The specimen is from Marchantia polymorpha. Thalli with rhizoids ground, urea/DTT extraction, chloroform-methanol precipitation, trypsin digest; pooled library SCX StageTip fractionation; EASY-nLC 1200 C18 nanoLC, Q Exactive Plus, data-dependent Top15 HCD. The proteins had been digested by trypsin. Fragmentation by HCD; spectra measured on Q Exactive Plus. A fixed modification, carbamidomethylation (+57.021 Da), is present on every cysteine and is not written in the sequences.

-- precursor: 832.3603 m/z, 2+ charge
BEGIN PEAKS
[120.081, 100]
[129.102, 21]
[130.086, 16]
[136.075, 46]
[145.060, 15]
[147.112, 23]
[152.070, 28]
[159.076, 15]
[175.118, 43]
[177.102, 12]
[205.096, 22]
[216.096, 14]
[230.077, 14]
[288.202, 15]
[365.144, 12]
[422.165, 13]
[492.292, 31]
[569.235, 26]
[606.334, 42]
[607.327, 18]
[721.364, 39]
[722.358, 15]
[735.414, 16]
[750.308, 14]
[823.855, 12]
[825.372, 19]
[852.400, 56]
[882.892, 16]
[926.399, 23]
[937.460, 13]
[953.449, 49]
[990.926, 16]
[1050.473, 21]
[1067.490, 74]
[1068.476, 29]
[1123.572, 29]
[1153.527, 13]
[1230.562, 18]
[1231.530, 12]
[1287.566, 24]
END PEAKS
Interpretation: FGN(deam)GGYNTMDNGFLR
Match probability: 0.95
PTMs: deamidation on N3 | Chemical formula: C72H102N20O24S | Explained intensity: 61% | Cleavages seen: 11 of 14 | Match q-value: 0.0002 | Neutral mass: 1662.706 Da
Ion assignments:
175.118	y1
288.202	y2
492.292	y4
606.334	y5
721.364	y6
852.400	y7
953.449	y8
1067.490	y9
1230.562	y10
1287.566	y11
205.096	b2
1050.473	y9-NH3
750.308	y14-NH3 2+
177.102	a2
216.096	NT internal
230.077	DN internal
120.081	F immonium
136.075	Y immonium